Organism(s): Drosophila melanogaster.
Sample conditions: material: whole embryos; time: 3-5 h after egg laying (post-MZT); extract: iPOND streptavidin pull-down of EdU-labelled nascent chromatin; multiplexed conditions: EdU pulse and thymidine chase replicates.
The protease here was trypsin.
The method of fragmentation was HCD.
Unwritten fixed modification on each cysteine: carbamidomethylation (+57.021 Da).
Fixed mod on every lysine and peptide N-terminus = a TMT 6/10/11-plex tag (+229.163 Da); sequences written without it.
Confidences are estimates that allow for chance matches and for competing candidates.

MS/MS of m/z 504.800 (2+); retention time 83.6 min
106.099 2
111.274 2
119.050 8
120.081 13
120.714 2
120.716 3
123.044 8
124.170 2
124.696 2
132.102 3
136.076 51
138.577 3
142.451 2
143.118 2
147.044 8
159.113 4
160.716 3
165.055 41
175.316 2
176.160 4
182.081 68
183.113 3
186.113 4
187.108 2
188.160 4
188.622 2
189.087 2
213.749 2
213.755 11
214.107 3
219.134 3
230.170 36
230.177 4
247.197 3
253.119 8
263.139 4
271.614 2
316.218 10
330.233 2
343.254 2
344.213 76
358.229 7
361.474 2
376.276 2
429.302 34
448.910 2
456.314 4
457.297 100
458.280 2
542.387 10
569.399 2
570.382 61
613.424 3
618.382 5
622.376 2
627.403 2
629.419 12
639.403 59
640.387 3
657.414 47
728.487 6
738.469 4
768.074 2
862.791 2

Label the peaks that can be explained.
182.081 y1; 253.119 y2; 344.213 b1; 457.297 b2; 570.382 b3; 657.414 b4; 639.403 b4-H2O; 640.387 b4-NH3; 738.469 b5-H2O; 316.218 a1; 429.302 a2; 542.387 a3; 629.419 a4; 159.113 int SV-CO; 187.108 int SV; 136.076 imm. Y; 230.170 tag ion

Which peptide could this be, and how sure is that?
NLLSVAY
Probability: 0.98
Other contenders: none in contention

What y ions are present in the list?
y1 and y2.

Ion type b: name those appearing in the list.
b1, b2, b3 and b4.

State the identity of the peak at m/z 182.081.
That's y1 at m/z 182.081, in other words the last residue (Y), charge 1+.